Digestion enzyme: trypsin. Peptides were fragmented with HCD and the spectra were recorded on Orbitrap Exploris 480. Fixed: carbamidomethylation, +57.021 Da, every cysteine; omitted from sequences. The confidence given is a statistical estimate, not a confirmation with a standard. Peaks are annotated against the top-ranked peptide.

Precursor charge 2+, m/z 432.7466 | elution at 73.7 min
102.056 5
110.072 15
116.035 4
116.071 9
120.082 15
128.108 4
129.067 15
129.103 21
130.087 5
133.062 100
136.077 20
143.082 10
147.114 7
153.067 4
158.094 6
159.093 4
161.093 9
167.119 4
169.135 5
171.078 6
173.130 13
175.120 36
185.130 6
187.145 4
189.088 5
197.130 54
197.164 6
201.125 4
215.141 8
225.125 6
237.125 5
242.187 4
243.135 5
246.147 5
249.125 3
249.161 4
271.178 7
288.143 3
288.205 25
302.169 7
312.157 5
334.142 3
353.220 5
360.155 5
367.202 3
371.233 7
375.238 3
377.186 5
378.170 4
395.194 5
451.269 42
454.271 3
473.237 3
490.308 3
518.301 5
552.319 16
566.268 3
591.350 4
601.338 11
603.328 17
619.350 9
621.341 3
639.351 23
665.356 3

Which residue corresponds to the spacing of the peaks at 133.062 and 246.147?
The step is 113.085; leucine or isoleucine (L/I) has residue mass 113.084 and matches it.

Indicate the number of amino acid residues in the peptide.
7 residues in total.

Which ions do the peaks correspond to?
y1 133.062
Imm-F 120.082
b5-H2O 601.338
b5 619.350
b3 371.233
int. EFT-H2O 360.155
Imm-E 102.056
b3-H2O 353.220
b4 518.301
y2 246.147
y1-NH3 116.035
int. EFT 378.170
b2 242.187
a4 490.308

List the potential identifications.
1. KLEFTIN | highly likely